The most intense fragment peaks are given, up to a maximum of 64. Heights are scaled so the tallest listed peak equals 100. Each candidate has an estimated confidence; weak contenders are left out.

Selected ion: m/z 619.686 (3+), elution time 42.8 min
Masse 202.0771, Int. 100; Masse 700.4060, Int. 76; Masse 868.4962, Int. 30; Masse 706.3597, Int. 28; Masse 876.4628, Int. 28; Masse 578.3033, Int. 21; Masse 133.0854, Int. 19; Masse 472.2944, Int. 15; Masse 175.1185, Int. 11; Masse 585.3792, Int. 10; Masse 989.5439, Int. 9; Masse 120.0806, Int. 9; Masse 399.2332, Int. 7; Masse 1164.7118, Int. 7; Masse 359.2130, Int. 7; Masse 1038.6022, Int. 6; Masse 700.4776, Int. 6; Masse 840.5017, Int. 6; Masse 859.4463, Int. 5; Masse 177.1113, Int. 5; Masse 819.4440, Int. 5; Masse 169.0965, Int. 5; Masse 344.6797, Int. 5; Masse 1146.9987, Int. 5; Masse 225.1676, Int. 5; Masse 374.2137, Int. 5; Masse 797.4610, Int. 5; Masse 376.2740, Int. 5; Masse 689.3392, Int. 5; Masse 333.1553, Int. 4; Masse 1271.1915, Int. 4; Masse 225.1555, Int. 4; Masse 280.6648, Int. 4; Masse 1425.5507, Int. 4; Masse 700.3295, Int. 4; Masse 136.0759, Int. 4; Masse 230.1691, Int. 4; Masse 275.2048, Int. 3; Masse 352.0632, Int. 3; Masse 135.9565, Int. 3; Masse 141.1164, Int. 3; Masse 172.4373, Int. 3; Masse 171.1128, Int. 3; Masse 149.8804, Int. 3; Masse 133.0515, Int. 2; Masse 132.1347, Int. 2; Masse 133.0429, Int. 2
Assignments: y1 +R = 175.1185, y3 +QA = 374.2137, y5 +GF = 578.3033, y6 +Q = 706.3597, y7 +L = 819.4440, y8 +G = 876.4628, y9 +L = 989.5439, b1 +[+229.1629]-E = 359.2130, b2 +I = 472.2944, b3 +I = 585.3792, b4 +D = 700.4060, b5 +P = 797.4610, b6 +A = 868.4962, b8 +LG = 1038.6022, y6-NH3 = 689.3392, y8-NH3 = 859.4463, a6 = 840.5017, int PA = 169.0965, int LG = 171.1128, int QGF = 333.1553, imm. F = 120.0806, cleaved tag = 230.1691
Possible sequences:
1. [+229.1629]-EIIDPALGLQGFQAR: 0.65
2. [+229.1629]-ELIDPAIGLQGFQAR: 0.35

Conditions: This sample is of Chryseobacterium sp. P567 origin. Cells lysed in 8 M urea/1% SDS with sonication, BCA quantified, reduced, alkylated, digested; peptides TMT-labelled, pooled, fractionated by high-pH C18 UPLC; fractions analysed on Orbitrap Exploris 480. Experimental condition: strain: WX1; material: cells; time: 24 h; medium: doxycycline degradation medium. Digestion enzyme: trypsin. The measurements used Orbitrap Exploris 480 as the mass spectrometer and HCD for fragmentation.